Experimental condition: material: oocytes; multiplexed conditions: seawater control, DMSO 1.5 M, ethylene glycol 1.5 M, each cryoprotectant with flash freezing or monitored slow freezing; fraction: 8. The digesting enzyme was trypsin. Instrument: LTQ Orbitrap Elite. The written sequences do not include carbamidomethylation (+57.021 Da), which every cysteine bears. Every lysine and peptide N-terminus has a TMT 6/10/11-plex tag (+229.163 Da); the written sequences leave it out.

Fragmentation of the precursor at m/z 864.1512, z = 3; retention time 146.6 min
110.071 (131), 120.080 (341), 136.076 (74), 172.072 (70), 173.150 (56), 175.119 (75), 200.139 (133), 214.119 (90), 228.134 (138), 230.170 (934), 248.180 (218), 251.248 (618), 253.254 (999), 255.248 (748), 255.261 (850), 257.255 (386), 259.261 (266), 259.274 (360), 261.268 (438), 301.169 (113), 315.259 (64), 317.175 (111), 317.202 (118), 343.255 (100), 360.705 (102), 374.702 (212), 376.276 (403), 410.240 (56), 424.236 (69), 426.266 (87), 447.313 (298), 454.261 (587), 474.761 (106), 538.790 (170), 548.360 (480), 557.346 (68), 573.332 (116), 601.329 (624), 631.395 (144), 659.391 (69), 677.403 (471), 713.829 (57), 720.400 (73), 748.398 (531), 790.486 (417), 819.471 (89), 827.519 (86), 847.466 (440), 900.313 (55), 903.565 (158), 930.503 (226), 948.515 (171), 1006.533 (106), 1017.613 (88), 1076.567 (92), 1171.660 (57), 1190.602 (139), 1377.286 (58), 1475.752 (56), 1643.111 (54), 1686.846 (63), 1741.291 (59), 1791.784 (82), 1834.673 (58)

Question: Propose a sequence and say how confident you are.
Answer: {"SHFFVTAGNLGNVNLLETAK": "99%"}

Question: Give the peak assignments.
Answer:
376.276: y1
447.313: y2
548.360: y3
677.403: y4
790.486: y5
903.565: y6
1017.613: y7
317.202: b1
454.261: b2
601.329: b3
301.169: b3++
748.398: b4
374.702: b4++
847.466: b5
424.236: b5++
948.515: b6
474.761: b6++
1076.567: b8
538.790: b8++
659.391: y4-H2O
930.503: b6-H2O
426.266: a2
573.332: a3
720.400: a4
819.471: a5
172.072: int GN
200.139: int NL-CO
214.119: int NV
228.134: int NL
110.071: immonium H
120.080: immonium F
230.170: whole tag